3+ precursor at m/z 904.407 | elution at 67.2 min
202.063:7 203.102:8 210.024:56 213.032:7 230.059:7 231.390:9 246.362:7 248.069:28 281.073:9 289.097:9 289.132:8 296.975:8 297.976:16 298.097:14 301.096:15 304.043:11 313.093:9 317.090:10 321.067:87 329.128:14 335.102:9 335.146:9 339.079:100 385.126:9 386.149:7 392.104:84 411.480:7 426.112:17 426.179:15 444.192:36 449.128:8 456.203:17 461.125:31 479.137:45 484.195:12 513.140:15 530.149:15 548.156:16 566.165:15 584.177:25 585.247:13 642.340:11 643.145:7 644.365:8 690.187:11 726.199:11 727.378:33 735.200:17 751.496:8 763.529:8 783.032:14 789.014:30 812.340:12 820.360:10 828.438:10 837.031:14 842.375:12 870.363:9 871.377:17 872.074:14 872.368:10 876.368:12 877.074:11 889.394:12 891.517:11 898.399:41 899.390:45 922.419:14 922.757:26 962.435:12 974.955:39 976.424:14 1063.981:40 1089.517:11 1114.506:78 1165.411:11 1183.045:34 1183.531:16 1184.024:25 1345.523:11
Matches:
1. VSC[+57.0215]HTTC[+57.0215]YRPTC[+57.0215]VISSC[+57.0215]PRPLC[+57.0215] (probable)
Modified residues: carbamidomethylation on C3, carbamidomethylation on C7, carbamidomethylation on C12, carbamidomethylation on C17 and carbamidomethylation on C22; Elemental formula: C110H179N35O35S5; Calculated mass: 2710.1906 Da; Explained intensity: 21%; Bond coverage: 8 of 21; Neutral mass: 2710.199 Da; Stretches of unproven order: V1-S2, T6-V13, S16-C17, P18-C22
Assignments: 1114.506 [y18++], 898.399 [precursor-H2O+++], 1063.981 [y17++], 1183.045 [y19++], 871.377 [y7-H2O], 456.203 [a4], 329.128 [b3-H2O], 976.424 [y8], 585.247 [b5], 484.195 [b4], 842.375 [y20+++], 889.394 [y7], 1089.517 [y9], 642.340 [y5], 872.368 [y7-NH3]

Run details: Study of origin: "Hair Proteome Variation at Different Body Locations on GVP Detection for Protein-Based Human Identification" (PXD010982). The sample comes from Homo sapiens. Sample details: material: hair. Protease for the digest: trypsin. MS/MS on Q Exactive, fragmentation by HCD.